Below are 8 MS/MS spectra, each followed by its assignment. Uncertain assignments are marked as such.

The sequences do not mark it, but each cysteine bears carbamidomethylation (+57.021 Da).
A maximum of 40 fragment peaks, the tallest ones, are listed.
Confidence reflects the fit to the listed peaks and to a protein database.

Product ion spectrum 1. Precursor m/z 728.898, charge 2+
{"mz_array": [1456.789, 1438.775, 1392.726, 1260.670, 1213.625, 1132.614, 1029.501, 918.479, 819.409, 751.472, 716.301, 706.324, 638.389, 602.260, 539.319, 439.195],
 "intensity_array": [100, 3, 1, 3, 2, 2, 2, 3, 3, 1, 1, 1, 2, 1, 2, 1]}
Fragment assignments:
y6: 706.324
y7: 819.409
y8: 918.479
y9: 1132.614
y10: 1260.670
b4: 539.319
b5: 638.389
b6: 751.472
parent: 1456.789
Peptide call: PVQK[hydroxyisobutyryl]VLEDSDLK (toss-up)

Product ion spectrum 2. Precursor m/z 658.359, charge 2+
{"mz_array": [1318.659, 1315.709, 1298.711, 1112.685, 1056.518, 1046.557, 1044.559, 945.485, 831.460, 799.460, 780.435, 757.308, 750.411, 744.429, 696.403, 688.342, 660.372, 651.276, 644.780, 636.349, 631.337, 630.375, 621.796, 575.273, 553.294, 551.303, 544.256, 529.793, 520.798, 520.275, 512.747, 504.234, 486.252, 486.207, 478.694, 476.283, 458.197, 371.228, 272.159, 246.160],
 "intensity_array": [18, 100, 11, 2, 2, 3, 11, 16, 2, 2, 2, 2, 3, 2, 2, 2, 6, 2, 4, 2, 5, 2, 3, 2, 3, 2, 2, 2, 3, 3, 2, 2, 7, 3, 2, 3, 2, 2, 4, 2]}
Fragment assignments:
y6: 630.375
y9: 945.485
y10: 1044.559
b2: 272.159
b3: 371.228
b4: 486.252
b10: 1056.518
parent: 1315.709
Peptide call: K[Lactyl]AVDEAADALLK (toss-up)

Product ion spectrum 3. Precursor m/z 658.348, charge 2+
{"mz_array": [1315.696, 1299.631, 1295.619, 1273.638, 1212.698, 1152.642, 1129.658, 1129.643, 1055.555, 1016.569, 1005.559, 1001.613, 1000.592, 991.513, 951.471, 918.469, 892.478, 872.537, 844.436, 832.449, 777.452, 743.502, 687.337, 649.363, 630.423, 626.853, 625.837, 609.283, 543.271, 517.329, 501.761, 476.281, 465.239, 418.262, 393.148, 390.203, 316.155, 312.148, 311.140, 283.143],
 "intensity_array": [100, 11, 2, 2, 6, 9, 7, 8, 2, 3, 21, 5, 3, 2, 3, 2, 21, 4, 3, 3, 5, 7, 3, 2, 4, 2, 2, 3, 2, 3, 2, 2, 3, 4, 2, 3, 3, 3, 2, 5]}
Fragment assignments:
y4: 476.281
y6: 777.452
y7: 892.478
y8: 1005.559
y9: 1152.642
b2: 311.140
a2: 283.143
parent: 1315.696
Peptide call: YFLDK[Lactyl]TLTSR (very likely)
Calculated monoisotopic mass: 1314.6820 Da
Protein: Branched-chain alpha-ketoacid dehydrogenase kinase (Bckdk, O55028)
Location: 188-197
Organism: Mus musculus

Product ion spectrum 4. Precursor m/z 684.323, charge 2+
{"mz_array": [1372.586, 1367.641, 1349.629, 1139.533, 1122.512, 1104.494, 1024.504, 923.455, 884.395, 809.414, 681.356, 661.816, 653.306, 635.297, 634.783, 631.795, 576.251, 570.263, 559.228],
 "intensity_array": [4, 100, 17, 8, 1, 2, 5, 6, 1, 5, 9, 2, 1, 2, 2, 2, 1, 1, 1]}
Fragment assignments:
y4: 681.356
y5: 809.414
y6: 923.455
y7: 1024.504
y8: 1139.533
y8++: 570.263
y9++: 634.783
b5: 559.228
y8-NH3: 1122.512
b7-NH3: 884.395
parent: 1367.641
internal-QK[hydroxyisobutyryl]YE: 635.297
Peptide call: VEDTNQK[hydroxyisobutyryl]YER (very likely)
Calculated monoisotopic mass: 1366.6365 Da
Protein: Periplakin (Ppl, Q9R269)
Location: 588-597
Organism: Mus musculus

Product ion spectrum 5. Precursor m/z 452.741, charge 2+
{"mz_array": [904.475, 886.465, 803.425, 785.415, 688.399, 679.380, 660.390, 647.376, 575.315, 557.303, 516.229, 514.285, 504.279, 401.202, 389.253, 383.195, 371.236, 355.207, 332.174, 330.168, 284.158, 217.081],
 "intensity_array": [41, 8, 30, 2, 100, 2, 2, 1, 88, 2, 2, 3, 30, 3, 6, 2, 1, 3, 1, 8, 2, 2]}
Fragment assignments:
y2: 389.253
y3: 504.279
y4: 575.315
y5: 688.399
y6: 803.425
b2: 217.081
b3: 330.168
b4: 401.202
b5: 516.229
y4-H2O: 557.303
y6-H2O: 785.415
b4-H2O: 383.195
parent: 904.475
internal-LADK[hydroxyisobutyryl]: 514.285
Peptide call: TDLADK[hydroxyisobutyryl]R (very likely)
Calculated monoisotopic mass: 903.4662 Da

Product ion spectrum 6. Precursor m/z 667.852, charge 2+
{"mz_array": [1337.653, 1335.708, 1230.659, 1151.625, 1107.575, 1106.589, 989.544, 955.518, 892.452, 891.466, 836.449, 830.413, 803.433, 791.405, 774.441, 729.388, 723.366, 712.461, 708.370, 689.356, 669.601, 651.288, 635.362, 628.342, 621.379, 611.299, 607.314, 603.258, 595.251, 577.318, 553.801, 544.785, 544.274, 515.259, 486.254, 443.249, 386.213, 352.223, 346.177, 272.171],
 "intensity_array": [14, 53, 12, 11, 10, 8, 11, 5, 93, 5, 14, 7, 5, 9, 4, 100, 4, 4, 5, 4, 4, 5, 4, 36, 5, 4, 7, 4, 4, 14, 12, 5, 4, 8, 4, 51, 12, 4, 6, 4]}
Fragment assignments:
y2: 272.171
y3: 386.213
y4: 515.259
y5: 628.342
y6: 729.388
y7: 892.452
y8: 1106.589
y8++: 553.801
b3: 443.249
y8-H2O++: 544.785
b5-H2O: 689.356
Peptide call: DLK[hydroxyisobutyryl]YTIENPR (very likely)
Calculated monoisotopic mass: 1333.6878 Da
Protein: Staphylococcal nuclease domain-containing protein 1 (Snd1, Q78PY7)
Location: 175-184
Organism: Mus musculus

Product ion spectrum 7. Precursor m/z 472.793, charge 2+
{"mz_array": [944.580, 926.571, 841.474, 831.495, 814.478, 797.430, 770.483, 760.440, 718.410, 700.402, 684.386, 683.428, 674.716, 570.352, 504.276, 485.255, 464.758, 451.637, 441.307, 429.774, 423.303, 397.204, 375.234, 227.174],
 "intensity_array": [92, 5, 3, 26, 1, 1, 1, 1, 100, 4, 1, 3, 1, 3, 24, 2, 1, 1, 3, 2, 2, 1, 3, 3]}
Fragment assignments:
y3: 375.234
y4: 504.276
y5: 718.410
y6: 831.495
b2: 227.174
b3: 441.307
b4: 570.352
b5: 683.428
y5-H2O: 700.402
y6-NH3: 814.478
b3-H2O: 423.303
parent: 944.580
Peptide call: LLK[hydroxyisobutyryl]ELSR (long shot) or IIK[hydroxyisobutyryl]ELSR (long shot) or LLK[hydroxyisobutyryl]EISR (long shot)

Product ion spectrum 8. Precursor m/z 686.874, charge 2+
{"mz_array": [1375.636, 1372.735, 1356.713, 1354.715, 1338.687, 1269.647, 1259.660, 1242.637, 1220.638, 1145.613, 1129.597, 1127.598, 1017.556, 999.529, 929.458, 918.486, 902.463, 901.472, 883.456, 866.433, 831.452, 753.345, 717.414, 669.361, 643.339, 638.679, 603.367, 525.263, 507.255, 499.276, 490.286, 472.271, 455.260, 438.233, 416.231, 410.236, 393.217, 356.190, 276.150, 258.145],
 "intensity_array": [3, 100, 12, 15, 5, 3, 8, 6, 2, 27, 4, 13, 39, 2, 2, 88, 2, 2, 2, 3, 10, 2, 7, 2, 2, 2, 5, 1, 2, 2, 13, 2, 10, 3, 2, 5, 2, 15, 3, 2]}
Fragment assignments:
y2: 276.150
y3: 490.286
y4: 603.367
y5: 717.414
y6: 831.452
y6++: 416.231
y7: 918.486
y8: 1017.556
y9: 1145.613
y10: 1259.660
b3: 356.190
b4: 455.260
b8: 883.456
y2-H2O: 258.145
y3-H2O: 472.271
y7-NH3: 901.472
y8-H2O: 999.529
y9-H2O: 1127.598
y10-NH3: 1242.637
b4-NH3: 438.233
b5-NH3: 525.263
b7-NH3: 753.345
b8-NH3: 866.433
parent: 1372.735
Peptide call: LNQVSNNIK[hydroxyisobutyryl]EK (very likely)
Calculated monoisotopic mass: 1371.7358 Da
Protein: Very-long-chain 3-oxoacyl-CoA reductase (Hsd17b12, O70503)
Location: 87-97
Organism: Mus musculus

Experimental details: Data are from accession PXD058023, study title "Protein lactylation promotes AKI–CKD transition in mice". The biological source of the sample is Mus musculus. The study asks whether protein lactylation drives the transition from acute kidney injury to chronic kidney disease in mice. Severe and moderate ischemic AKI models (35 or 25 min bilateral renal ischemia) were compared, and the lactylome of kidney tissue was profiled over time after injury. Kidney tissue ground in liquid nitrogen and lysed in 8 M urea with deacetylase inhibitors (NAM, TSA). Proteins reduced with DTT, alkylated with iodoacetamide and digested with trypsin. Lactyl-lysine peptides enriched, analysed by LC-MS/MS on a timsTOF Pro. The proteins underwent trypsin digestion. The instrument used was timsTOF Pro. These are deconvoluted peaks, so an ion of higher charge, the precursor included, can appear at its 1+ m/z.